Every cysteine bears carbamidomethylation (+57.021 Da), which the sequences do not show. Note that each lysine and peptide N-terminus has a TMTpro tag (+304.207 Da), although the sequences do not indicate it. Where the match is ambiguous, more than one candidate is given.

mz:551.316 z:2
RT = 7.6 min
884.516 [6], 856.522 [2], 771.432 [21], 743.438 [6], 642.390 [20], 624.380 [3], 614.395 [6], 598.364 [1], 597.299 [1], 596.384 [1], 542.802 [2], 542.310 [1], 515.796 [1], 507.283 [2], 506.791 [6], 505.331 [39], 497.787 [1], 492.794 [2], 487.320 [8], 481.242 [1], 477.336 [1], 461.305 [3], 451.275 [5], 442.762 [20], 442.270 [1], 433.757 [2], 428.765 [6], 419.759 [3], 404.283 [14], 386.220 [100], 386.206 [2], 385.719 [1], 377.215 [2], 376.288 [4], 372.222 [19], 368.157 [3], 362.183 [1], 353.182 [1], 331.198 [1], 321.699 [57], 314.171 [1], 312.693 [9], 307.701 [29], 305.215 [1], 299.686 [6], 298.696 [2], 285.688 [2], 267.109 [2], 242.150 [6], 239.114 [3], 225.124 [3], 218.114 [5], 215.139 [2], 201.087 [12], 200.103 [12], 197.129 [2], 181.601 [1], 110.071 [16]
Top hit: VTHELQA, probability 99%
Formula: C42[13C]7H81N11[15N]2O15
Share of listed intensity explained: 67%
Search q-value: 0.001
Protein's organism: Mus musculus
Measured neutral mass: 1100.617 Da
Specificity: one end was not made by the enzyme
Residues the ladder does not order: none
Annotated peaks: {"immonium H": 110.07, "y2-H2O": 200.10, "y2-NH3": 201.09, "y2": 218.11, "int TH": 239.11, "int LQ": 242.15, "int HE": 267.11, "cleaved tag": 305.22, "y3-NH3": 314.17, "y3": 331.20, "int THE": 368.16, "a1": 376.29, "b4-H2O++": 377.22, "b4++": 386.22, "b1": 404.28, "b5-H2O++": 433.76, "b5++": 442.76, "a2": 477.34, "int THEL": 481.24, "b2-H2O": 487.32, "b6-H2O++": 497.79, "b2": 505.33, "b6++": 506.79, "prec-H2O++": 542.31, "prec-NH3++": 542.80, "y5": 597.30, "a3": 614.40, "b3-H2O": 624.38, "b3": 642.39, "a4": 743.44, "b4": 771.43, "a5": 856.52, "b5": 884.52}

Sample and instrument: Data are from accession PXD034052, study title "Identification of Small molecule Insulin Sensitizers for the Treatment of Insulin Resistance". Organism of origin: Mus musculus. Recorded for this sample: multiplex: pooled TMTpro-16plex channels of mixed experimental conditions. The proteins had been digested by trypsin. The instrument in this experiment was Orbitrap Eclipse; ions were fragmented by HCD.